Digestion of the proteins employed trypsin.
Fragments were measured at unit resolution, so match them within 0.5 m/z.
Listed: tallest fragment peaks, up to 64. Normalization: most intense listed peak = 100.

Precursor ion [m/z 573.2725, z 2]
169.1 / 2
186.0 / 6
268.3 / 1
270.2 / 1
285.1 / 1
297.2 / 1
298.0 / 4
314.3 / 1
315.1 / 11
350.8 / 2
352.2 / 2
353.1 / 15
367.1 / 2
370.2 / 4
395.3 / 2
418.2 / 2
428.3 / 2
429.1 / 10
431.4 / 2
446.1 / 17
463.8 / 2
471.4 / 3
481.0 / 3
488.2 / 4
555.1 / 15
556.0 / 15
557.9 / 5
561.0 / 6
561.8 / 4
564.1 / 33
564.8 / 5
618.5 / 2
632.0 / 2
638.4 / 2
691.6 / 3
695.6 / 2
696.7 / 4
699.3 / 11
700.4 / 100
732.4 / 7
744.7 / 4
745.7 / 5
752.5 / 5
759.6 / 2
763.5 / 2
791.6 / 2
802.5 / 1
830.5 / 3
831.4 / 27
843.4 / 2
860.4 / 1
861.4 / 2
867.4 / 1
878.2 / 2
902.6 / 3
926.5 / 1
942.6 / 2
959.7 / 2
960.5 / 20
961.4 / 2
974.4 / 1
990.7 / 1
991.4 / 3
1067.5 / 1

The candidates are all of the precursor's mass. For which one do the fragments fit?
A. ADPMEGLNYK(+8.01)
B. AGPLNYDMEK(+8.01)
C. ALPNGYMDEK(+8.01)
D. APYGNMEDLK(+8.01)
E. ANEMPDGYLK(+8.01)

Answer: E
The matched b and y ions number 3 for A, 1 for B, 3 for C, 5 for D and 13 for E.

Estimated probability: 0.99
Annotation: y2 +LK(+8.01) 268.3 | y4 +GY 488.2 | y6 +PD 700.4 | y7 +M 831.4 | y8 +E 960.5 | b2 +AN 186.0 | b3 +E 315.1 | b4 +M 446.1 | b9 991.4 | b3-NH3 298.0 | b4-H2O 428.3 | b4-NH3 429.1 | prec-H2O++ 564.1 | y8 isotope 961.4